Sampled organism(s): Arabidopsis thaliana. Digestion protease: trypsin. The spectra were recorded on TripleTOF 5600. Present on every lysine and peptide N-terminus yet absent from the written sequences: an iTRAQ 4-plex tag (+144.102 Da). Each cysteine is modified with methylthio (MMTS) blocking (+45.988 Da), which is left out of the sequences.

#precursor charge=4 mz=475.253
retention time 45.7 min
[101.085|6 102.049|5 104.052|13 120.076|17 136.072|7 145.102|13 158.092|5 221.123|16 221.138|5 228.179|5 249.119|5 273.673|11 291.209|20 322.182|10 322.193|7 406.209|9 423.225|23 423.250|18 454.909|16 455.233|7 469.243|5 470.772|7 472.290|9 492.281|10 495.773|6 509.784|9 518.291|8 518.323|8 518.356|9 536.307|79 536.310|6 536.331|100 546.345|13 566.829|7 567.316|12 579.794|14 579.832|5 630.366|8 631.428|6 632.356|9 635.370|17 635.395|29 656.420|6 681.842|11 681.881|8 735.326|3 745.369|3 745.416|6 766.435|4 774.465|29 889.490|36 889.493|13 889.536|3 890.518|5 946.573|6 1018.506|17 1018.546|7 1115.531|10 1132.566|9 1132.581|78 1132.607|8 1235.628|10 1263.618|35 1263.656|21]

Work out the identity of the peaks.
b5 = 889.490 | b8 = 1263.618 | y5 = 635.395 | b4 = 774.465 | b2 = 546.345 | M immonium = 104.052 | b2 2+ = 273.673 | b9 2+ = 681.842 | b7-NH3 = 1115.531 | a8 = 1235.628 | a2 = 518.356 | b7 = 1132.566 | y3-NH3 = 406.209 | y2 = 322.193 | b6 = 1018.546 | y4 = 536.310 | a3 = 631.428 | y1-NH3 = 158.092 | y6 = 766.435

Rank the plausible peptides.
KEIDDENMVITFR (confidence 0.99)